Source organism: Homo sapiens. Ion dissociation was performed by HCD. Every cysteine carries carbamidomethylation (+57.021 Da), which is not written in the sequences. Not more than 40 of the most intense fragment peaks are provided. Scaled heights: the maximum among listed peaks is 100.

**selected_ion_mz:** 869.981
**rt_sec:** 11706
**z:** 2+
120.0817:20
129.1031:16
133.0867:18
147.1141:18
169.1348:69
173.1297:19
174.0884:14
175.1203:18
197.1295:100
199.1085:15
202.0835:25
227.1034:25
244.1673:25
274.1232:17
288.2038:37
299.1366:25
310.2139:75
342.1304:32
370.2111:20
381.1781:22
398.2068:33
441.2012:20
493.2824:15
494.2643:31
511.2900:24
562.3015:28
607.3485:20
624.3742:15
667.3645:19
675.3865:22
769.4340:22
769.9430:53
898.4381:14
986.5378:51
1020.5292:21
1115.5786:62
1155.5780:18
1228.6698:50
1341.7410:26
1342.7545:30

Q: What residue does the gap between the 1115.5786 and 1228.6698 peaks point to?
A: A residue mass of 113.0841, that of leucine or isoleucine (L/I), matches the observed gap of 113.0912.

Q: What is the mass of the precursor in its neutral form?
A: Mass (neutral) 1737.947 Da, computed as (m/z − 1.00728) × 2.

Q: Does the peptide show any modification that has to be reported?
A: No.

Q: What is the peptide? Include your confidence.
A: NSPVLLEDPVLCALAK
Confidence in the match: high
Other candidates: none

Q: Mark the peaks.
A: y1-H2O 129.1031, y1 147.1141, internal PV-CO 169.1348, a2 174.0884, internal PV 197.1295, b2 202.0835, internal LC 274.1232, b3 299.1366, internal PVL 310.2139, internal EDP 342.1304, a4 370.2111, b4-NH3 381.1781, b4 398.2068, internal EDPV 441.2012, b5-H2O 493.2824, b5-NH3 494.2643, b5 511.2900, y5 562.3015, b6-NH3 607.3485, b6 624.3742, internal PVLLED 667.3645, y6 675.3865, y14++ 769.4340, y9 986.5378, y10 1115.5786, y11 1228.6698, y12 1341.7410, y12 M+1 1342.7545